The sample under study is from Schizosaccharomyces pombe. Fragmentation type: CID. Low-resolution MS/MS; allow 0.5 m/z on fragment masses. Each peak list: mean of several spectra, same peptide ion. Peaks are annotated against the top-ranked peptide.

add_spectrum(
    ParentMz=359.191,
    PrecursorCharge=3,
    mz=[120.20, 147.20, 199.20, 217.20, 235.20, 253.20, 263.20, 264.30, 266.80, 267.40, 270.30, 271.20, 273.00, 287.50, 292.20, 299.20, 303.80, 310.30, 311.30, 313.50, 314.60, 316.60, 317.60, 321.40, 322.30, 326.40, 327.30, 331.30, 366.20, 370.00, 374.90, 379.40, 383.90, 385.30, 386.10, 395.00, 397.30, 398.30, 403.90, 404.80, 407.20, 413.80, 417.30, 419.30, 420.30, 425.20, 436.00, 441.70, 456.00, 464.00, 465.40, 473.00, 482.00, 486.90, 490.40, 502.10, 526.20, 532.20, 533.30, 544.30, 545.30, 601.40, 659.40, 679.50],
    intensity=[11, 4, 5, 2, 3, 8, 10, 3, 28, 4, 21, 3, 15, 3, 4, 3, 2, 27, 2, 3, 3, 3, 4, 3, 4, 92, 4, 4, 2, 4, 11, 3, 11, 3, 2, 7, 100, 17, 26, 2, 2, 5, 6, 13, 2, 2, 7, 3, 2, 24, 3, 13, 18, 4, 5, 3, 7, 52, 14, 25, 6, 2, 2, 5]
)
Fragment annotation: y(1) +K (147.20), y(2) +Y (310.30), y(3) +S (397.30), y(4) +F (544.30), y(4) 2+ (273.00), y(5) +D (659.40), y(6) 2+ +F (403.90), y(7) 2+ +R (482.00), b(2) +LR (270.30), b(3) +F (417.30), b(4) +D (532.20), b(4) 2+ (266.80), b(5) +F (679.50), b(6) 2+ +S (383.90), y(2)-H2O (292.20), y(7)-H2O 2+ (473.00), b(2)-NH3 (253.20), b(6)-H2O 2+ (374.90), imm(F) (120.20), y(3) isotope (398.30), b(4) isotope (533.30), y(4) isotope (545.30)
Possible peptides:
- LRFDFSYK	almost certain
Chemical formula: C52H74N12O13
Theoretical neutral mass: 1074.5498 Da
Intensity explained: 61%
Bond coverage: 7 of 7
Organism: Schizosaccharomyces pombe